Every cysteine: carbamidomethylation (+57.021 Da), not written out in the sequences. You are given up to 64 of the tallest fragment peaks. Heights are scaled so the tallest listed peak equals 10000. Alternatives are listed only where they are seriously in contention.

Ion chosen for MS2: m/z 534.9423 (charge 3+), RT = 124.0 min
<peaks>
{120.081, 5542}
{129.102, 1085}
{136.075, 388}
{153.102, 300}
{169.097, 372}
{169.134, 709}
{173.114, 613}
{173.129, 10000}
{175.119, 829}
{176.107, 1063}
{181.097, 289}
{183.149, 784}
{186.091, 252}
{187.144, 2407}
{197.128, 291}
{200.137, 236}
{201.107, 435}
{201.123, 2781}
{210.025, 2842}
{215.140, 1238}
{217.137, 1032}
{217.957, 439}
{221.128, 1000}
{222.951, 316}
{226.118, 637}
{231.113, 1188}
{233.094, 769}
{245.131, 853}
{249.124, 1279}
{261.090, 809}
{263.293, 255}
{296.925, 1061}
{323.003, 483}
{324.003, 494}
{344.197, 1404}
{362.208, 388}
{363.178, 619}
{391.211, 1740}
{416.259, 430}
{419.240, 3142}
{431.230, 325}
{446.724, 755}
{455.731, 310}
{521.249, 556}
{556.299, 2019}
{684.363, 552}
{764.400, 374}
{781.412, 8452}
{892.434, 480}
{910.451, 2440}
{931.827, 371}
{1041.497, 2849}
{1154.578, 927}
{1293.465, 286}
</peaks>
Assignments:
175.119 → y1 +R
419.240 → y3 +PF
556.299 → y4 +H
684.363 → y5 +Q
781.412 → y6 +P
391.211 → y6²⁺
910.451 → y7 +E
455.731 → y7²⁺
1041.497 → y8 +M
521.249 → y8²⁺
1154.578 → y9 +L
201.123 → b2 +SL
892.434 → y7-H2O
446.724 → y7-H2O²⁺
431.230 → b4-H2O
173.129 → a2
187.144 → int TL-CO
197.128 → int TL-H2O
215.140 → int TL
217.137 → int LM-CO
221.128 → int FT-CO
226.118 → int PQ
231.113 → int FT-H2O
233.094 → int ME-CO
245.131 → int LM
249.124 → int FT
261.090 → int ME
344.197 → int LFT-H2O
362.208 → int LFT
363.178 → int PQH
120.081 → Imm-F
Peptide: SLFTLMEPQHPFR
Conf.: 99%
Elemental formula: C74H111N19O19S
Theoretical neutral mass: 1601.8024 Da
Mass error: +1.6 ppm
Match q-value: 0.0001
Observed mass: 1601.805 Da
Stretches of unproven order: S1-L2, F3-T4, P11-F12

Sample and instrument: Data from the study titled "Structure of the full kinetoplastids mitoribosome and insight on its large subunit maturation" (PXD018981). Species in the dataset: Leishmania tarentolae and Trypanosoma cruzi cruzi. Enzyme: trypsin. Source instrument: Q Exactive.